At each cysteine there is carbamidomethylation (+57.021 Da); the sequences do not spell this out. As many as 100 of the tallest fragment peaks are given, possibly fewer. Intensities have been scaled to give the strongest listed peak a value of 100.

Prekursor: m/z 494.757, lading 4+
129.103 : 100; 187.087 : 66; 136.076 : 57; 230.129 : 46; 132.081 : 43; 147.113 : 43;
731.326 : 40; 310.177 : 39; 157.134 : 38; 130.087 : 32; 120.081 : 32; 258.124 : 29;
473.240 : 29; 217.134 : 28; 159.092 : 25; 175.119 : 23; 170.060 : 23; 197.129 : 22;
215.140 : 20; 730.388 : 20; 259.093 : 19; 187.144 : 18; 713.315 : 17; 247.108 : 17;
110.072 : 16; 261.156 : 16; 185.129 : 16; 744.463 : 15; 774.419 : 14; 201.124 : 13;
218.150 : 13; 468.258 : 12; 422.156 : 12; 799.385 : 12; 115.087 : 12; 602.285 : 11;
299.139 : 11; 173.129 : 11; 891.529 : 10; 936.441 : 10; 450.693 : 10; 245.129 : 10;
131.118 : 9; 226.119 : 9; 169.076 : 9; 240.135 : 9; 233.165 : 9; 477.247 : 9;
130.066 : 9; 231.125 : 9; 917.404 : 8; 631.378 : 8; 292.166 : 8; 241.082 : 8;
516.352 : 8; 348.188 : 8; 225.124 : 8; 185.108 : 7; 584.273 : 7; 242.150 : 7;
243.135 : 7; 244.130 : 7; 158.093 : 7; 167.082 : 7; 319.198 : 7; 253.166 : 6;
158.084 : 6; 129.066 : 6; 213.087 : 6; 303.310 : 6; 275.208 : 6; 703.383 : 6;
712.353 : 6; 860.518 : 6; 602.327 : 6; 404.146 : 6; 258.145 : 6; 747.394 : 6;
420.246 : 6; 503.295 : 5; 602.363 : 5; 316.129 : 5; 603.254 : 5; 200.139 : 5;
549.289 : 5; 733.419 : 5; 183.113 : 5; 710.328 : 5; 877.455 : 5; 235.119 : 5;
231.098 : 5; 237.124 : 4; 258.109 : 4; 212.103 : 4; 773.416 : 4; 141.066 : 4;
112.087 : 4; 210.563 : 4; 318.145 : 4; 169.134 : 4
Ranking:
- ELIALQEDKHSYETTAK (confidence 0.99)
Mods: none
Calculated mass: 1974.9898 Da
Intensity explained: 26%
Backbone bonds with an ion: 9 of 16
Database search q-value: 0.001
From protein: Sarcolemmal membrane-associated protein (Slmap, Q3URD3)
Protein's organism: Mus musculus
Measured neutral mass: 1974.999 Da
Fragment annotation:
- 110.072: imm H
- 129.103: y_1-18
- 130.087: y_1-17
- 136.076: imm Y
- 147.113: y_1
- 200.139: y_2-18
- 201.124: y_2-17
- 215.140: a_2
- 218.150: y_2
- 225.124: b_2-18
- 243.135: b_2
- 319.198: y_3
- 420.246: y_4
- 549.289: y_5
- 710.328: y_12-17^2
- 712.353: y_6
- 799.385: y_7
- 936.441: y_8
Another precursor seems to contribute: AWEEYYK/2 at m/z 494.73, with b_2 258.124, y_2 310.177, y_3 473.240, y_4 602.285, y_5 731.326, y_6 917.404

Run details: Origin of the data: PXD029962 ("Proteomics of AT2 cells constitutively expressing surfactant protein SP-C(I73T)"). Material from Mus musculus was analysed. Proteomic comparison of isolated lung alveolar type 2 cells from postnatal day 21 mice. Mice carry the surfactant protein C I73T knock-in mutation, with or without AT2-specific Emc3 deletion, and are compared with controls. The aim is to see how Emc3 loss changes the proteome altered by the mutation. Sample details: strain: C57BL/6J; material: isolated lung alveolar type 2 cells; genotype: wild type (WT/CreERT). Digestion: trypsin. Mass spectrometer Q Exactive HF, fragmentation HCD.